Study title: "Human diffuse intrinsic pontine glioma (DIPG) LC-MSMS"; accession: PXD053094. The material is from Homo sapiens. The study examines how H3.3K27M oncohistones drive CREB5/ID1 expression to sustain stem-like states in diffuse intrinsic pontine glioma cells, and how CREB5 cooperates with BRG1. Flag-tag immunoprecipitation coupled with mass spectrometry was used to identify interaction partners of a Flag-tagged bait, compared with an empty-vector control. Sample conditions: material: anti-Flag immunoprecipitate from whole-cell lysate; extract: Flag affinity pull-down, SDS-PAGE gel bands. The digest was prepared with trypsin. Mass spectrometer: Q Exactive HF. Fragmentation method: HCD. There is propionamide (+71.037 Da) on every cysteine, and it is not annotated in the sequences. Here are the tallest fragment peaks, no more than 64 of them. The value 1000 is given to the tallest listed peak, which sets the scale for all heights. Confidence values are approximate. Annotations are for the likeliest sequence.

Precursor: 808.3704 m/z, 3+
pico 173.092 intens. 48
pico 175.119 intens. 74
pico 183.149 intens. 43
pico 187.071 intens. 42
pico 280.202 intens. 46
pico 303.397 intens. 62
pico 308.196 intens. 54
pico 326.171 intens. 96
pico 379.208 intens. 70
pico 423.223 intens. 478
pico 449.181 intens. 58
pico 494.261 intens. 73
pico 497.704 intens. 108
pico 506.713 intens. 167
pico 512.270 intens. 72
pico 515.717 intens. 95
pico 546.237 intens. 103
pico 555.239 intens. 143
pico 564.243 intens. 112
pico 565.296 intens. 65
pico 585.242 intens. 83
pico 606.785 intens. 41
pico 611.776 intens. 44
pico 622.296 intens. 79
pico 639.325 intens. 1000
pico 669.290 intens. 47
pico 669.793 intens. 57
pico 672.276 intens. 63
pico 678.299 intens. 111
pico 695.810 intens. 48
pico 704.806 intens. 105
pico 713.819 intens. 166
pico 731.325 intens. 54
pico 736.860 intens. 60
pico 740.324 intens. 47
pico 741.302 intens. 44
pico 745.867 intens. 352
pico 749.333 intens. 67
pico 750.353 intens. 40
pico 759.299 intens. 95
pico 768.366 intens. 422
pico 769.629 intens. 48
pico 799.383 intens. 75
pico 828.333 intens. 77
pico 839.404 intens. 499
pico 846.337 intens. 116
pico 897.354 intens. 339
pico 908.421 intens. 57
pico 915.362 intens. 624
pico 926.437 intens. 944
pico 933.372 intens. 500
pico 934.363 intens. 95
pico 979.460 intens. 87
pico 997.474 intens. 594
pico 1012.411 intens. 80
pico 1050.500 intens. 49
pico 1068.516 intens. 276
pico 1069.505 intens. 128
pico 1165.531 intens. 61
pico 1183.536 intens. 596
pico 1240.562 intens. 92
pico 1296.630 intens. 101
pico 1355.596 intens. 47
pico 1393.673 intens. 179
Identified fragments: 639.33 is y5 | 926.44 is y8 | 915.36 is b9-H2O | 1183.54 is y11 | 997.47 is y9 | 933.37 is b9 | 839.40 is y7 | 423.22 is PPID internal | 768.37 is y6 | 745.87 is y14²⁺ | 1068.52 is y10 | 1393.67 is y13 | 506.71 is b10-H2O²⁺ | 713.82 is b14²⁺ | 555.24 is b11-H2O²⁺ | 846.34 is b8 | 564.24 is b11²⁺ | 678.30 is b13²⁺ | 704.81 is b14-H2O²⁺ | 1296.63 is y12 | 326.17 is PID internal | 515.72 is b10²⁺ | 1240.56 is b12 | 979.46 is y9-H2O | 585.24 is b5 | 1012.41 is b10-H2O | 622.30 is y5-NH3 | 828.33 is b8-H2O | 175.12 is y1 | 494.26 is PPIDA internal | 379.21 is y3 | 749.33 is b15²⁺ | 565.30 is PPIDAA internal | 672.28 is b6 | 1165.53 is y11-H2O | 736.86 is y14-H2O²⁺ | 908.42 is y8-H2O | 669.79 is b13-H2O²⁺ isotope | 308.20 is PPI internal | 1050.50 is y10-H2O | 173.09 is b2 | 1355.60 is b13 | 740.32 is b15-H2O²⁺ | 669.29 is b13-H2O²⁺ | 741.30 is b7-H2O | 611.78 is b12-H2O²⁺ | 187.07 is DA internal | 750.35 is y6-H2O
Match: TATCHSSSSPPIDAASAEPYGFR
P(correct): 99%
Competing matches: none
PTMs: only the fixed ones
Theoretical neutral mass: 2422.0859 Da
Share of listed intensity explained: 87%
Bonds covered: 16 of 22
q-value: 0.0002
Source protein: Microtubule-associated protein 1B (MAP1B, P46821)
Protein positions: 1811-1833
Species: Homo sapiens
Neutral mass: 2422.089 Da